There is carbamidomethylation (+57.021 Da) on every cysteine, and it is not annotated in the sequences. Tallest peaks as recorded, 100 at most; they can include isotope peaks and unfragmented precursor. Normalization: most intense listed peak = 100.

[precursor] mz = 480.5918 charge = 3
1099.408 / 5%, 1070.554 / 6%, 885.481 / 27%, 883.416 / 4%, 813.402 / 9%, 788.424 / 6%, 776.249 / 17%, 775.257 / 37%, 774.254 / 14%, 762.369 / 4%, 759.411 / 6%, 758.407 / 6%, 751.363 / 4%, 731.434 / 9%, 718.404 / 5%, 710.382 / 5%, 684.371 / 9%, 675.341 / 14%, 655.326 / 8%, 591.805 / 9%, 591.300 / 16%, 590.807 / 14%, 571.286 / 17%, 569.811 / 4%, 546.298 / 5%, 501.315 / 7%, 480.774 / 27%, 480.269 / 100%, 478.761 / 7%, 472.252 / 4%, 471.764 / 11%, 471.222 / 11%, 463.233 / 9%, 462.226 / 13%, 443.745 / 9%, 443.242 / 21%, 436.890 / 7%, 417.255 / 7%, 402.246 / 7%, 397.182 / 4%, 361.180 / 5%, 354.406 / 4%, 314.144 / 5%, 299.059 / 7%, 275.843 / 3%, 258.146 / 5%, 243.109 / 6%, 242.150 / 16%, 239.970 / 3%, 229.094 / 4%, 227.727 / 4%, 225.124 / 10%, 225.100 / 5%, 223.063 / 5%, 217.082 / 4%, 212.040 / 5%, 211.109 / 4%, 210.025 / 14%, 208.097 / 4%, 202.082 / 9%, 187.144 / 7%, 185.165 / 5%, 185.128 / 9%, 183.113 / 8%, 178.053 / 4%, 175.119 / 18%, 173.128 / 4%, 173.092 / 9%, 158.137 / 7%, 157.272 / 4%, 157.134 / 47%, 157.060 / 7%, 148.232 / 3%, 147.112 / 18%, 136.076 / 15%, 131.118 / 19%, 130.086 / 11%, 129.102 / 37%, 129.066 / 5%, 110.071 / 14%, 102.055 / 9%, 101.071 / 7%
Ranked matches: {"LQQNAPLEENKR": "99%"}
Modifications: none; Formula: C60H102N20O21; Calculated mass: 1438.7528 Da; Precursor error: +0.5 ppm; Explained intensity: 24%; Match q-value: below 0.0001; Measured neutral mass: 1438.754 Da
Labelled peaks:
101.071  imm Q
102.055  imm E
175.119  y1
225.124  b2-NH3
242.150  b2
314.144  int QNA
417.255  y3
443.242  y7²⁺
443.745  y7²⁺ 13C
478.761  y8²⁺
546.298  y4
590.807  y10-H2O²⁺
591.300  y10-NH3²⁺
591.805  y10-NH3²⁺ 13C
655.326  y11-NH3²⁺
675.341  y5
788.424  y6
885.481  y7
1070.554  y9

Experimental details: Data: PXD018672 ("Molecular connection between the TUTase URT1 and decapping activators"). Taxon: Arabidopsis thaliana. Anti-myc or anti-GFP magnetic bead IP from flower extracts, formaldehyde crosslinking in some; trypsin digestion; nanoLC-MS/MS on Q Exactive+ or TripleTOF 5600; spectral count quantification. The proteins were cleaved with trypsin.